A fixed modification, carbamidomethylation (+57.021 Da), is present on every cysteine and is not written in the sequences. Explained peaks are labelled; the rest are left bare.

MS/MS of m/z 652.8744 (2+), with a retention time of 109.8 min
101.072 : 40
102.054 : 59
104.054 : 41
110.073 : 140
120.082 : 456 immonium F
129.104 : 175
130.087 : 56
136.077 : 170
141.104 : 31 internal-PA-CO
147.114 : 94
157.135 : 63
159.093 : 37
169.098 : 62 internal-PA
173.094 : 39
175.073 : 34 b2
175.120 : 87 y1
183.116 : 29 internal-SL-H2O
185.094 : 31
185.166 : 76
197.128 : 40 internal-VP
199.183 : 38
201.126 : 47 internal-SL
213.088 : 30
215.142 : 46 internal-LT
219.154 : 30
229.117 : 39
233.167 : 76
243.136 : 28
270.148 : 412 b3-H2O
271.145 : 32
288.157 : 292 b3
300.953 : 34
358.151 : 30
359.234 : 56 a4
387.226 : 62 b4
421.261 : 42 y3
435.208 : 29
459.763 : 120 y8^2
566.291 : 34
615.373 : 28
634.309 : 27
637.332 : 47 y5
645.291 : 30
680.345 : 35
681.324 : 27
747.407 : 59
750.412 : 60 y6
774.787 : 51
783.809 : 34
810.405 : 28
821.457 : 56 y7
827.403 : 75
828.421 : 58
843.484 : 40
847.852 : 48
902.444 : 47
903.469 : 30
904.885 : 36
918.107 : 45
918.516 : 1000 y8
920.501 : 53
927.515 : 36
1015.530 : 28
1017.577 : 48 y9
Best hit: SSLVPALTDFVR (99%)
PTMs: none
Calculated mass: 1303.7136 Da
Mass error: +15.8 ppm
Matched intensity: 58%
Cleavages seen: 8 of 11
Source protein: Protein CutA (CUTA, O60888)
Location: 127-138
Measured neutral mass: 1303.734 Da

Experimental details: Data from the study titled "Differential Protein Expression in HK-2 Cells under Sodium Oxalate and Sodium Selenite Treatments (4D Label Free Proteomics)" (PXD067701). Source organism: Homo sapiens. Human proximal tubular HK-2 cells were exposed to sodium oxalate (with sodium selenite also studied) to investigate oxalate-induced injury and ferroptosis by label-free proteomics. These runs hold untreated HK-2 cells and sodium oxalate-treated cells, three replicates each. Conditions of this sample: strain: HK-2; material: cells. The protein sample was treated with trypsin for digestion. The mass spectrometer used was Q Exactive, with HCD as the fragmentation method.